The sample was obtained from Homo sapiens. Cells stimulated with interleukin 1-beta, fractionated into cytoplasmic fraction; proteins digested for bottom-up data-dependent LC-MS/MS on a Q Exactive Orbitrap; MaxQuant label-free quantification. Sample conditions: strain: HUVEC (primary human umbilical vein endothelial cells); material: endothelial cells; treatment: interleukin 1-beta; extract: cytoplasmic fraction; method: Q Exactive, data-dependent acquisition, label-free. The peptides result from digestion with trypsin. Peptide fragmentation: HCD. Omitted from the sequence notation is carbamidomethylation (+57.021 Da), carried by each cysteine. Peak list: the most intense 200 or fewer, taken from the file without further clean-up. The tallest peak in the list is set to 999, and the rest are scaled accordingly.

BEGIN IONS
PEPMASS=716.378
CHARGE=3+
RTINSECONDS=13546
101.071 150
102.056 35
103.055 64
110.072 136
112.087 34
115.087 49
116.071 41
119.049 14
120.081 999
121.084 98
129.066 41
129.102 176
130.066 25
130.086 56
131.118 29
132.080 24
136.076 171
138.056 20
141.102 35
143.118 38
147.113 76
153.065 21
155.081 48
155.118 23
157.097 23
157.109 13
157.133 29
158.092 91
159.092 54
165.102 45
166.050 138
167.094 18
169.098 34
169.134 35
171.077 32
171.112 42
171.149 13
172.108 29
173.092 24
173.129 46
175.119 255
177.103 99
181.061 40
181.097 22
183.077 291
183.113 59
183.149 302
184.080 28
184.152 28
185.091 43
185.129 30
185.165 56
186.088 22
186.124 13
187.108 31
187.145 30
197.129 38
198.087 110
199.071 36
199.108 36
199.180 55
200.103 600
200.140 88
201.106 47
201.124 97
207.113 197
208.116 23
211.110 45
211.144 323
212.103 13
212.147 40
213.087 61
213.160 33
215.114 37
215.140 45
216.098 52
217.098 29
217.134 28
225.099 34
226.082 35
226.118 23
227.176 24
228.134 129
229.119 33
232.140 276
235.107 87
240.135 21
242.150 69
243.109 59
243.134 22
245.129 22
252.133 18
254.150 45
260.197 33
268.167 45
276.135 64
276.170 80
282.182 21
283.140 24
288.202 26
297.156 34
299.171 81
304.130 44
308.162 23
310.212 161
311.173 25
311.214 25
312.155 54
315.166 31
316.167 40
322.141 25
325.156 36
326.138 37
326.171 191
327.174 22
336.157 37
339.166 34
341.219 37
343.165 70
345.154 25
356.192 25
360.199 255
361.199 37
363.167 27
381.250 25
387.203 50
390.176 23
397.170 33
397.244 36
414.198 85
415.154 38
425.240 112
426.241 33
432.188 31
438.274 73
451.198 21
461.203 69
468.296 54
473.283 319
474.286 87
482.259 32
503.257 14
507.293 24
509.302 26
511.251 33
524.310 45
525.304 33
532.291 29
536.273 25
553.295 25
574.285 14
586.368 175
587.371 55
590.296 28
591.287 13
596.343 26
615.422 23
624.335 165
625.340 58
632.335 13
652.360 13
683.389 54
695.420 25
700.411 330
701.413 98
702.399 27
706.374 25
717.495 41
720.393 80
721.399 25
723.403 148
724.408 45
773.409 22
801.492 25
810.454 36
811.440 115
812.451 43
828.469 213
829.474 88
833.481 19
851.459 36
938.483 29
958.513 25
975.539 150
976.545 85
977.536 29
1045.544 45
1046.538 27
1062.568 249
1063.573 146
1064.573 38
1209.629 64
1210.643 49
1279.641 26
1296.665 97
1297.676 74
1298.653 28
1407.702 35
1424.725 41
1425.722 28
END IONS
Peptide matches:
  AQVDPLVQSFSFQNLLQGR - 99%
Modified residues: none; Theoretical neutral mass: 2146.1171 Da; Bond coverage: 17 of 18; Protein match: Receptor-type tyrosine-protein phosphatase beta (PTPRB, P23467); Position in protein: 1130-1148
Peaks accounted for:
175.119 y1
232.140 y2
360.199 y3
473.283 y4
586.368 y5
700.411 y6
828.469 y7
975.539 y8
1062.568 y9
1209.629 y10
1296.665 y11
1424.725 y12
200.103 b2
299.171 b3
414.198 b4
511.251 b5
624.335 b6
723.403 b7
851.459 b8
157.109 y1-H2O
158.092 y1-NH3
215.114 y2-NH3
683.389 y6-NH3
811.440 y7-NH3
958.513 y8-NH3
1045.544 y9-NH3
1279.641 y11-NH3
1407.702 y12-NH3
183.077 b2-NH3
397.170 b4-NH3
706.374 b7-NH3
172.108 a2
596.343 a6
183.149 int PL-CO
185.091 int DP-CO
185.165 int LV-CO
186.088 int QG
198.087 int QS-H2O
199.180 int LL-CO
200.140 int QV-CO
207.113 int SF-CO
211.144 int PL
213.087 int DP
213.160 int LV
216.098 int QS
217.098 int SF-H2O
227.176 int LL
228.134 int QV
235.107 int SF
242.150 int LQ
243.109 int QN
276.135 int FQ
297.156 int VQS-H2O
304.130 int SFS-H2O
310.212 int PLV
312.155 int VDP
315.166 int VQS
322.141 int SFS
326.171 int DPL
341.219 int LVQ
345.154 int QSF-H2O
356.192 int QNL
363.167 int QSF
390.176 int FQN
425.240 int VDPL
438.274 int PLVQ
503.257 int FQNL
525.304 int PLVQS
101.071 Q immonium
112.087 R-NH3 immonium
120.081 F immonium
121.084 F immonium isotope
184.080 b2-NH3 isotope
184.152 int PL-CO isotope
201.106 b2 isotope
208.116 int SF-CO isotope
212.147 int PL isotope
311.214 int PLV isotope
327.174 int DPL isotope
361.199 y3 isotope
426.241 int VDPL isotope
474.286 y4 isotope
587.371 y5 isotope
625.340 b6 isotope
701.413 y6 isotope
724.408 b7 isotope
812.451 y7-NH3 isotope
829.474 y7 isotope
976.545 y8 isotope
1046.538 y9-NH3 isotope
1063.573 y9 isotope
1064.573 y9 2nd isotope
1210.643 y10 isotope
1297.676 y11 isotope
1425.722 y12 isotope